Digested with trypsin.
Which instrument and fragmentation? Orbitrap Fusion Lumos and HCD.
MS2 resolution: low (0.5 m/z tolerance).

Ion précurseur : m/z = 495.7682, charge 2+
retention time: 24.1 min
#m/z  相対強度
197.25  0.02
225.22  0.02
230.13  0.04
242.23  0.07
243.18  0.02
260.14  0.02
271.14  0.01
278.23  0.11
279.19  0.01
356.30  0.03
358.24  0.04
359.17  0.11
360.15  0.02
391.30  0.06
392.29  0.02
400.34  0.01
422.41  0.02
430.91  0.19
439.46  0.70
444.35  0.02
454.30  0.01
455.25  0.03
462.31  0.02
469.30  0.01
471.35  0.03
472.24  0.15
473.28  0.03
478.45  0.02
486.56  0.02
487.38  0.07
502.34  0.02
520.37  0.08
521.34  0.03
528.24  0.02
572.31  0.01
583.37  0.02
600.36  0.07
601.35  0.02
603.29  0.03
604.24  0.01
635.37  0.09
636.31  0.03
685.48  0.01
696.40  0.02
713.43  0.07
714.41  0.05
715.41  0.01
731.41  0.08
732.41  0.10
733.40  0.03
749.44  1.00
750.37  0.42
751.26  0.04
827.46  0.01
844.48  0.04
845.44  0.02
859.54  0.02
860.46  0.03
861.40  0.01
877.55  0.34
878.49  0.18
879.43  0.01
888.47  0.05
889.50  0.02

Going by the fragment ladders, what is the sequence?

The 2+ precursor ion, m/z 495.7682, has neutral mass 989.522 Da.

From a start of water plus a proton (19.018), the y ions read from the C-terminal end:
y2 278.23: +259.21 = a gap, perhaps C + R, or K/Q + M
y3 391.30: +113.07 = L/I
y4 520.37: +129.07 = E
y5 635.37: +115.00 = D
y6 749.44: +114.07 = N
y7 877.55: +128.11 = K/Q
From the final y ion to the full peptide (MH+): 112.98 = L/I

b series | from N-terminus | start H+ (1.007):
b2 242.23: +241.22 = a gap, perhaps K/Q + L/I
b3 356.30: +114.07 = N
b4 471.35: +115.05 = D
b5 600.36: +129.01 = E
b6 713.43: +113.07 = L/I
b7 844.48: +131.05 = M
What is left from the last b ion to MH+ less water: 128.04 = K/Q

IKNDELMK is the matched peptide, and its calculated mass is 989.522 Da. The ladders do not distinguish L from I or K from Q.

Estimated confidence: confident, 99%
Labelled peaks: b2-NH3 = 225.22 | b2 = 242.23 | y2 = 278.23 | b3 = 356.30 | y3 = 391.30 | y3 isotope = 392.29 | y7++ = 439.46 | b4 = 471.35 | y4 = 520.37 | y4 isotope = 521.34 | b5-NH3 = 583.37 | b5 = 600.36 | b5 isotope = 601.35 | y5 = 635.37 | y5 isotope = 636.31 | b6 = 713.43 | y6-H2O = 731.41 | y6-NH3 = 732.41 | y6-NH3 isotope = 733.40 | y6 = 749.44 | y6 isotope = 750.37 | b7 = 844.48 | b7 isotope = 845.44 | y7-H2O = 859.54 | y7-NH3 = 860.46 | y7-NH3 isotope = 861.40 | y7 = 877.55 | y7 isotope = 878.49